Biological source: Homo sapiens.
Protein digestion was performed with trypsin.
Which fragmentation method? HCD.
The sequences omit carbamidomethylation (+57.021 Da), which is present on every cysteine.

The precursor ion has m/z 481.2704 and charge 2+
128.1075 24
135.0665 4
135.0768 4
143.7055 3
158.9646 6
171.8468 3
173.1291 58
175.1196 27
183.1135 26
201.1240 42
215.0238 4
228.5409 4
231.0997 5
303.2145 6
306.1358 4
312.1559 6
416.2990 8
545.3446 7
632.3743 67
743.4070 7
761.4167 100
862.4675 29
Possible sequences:
* VTESEIKR - firm
Chemical formula: C40H72N12O15
Calculated monoisotopic mass: 960.5240 Da
Source protein: V-set domain-containing T-cell activation inhibitor 1 (VTCN1, Q7Z7D3)
Precursor neutral mass: 960.526 Da
Order not shown by the fragments: none
Explained peaks:
* 175.12 = y1
* 303.21 = y2
* 416.30 = y3
* 545.34 = y4
* 632.37 = y5
* 761.42 = y6
* 862.47 = y7
* 201.12 = b2
* 743.41 = y6-H2O
* 183.11 = b2-H2O
* 312.16 = b3-H2O
* 173.13 = a2
* 231.10 = internal-TE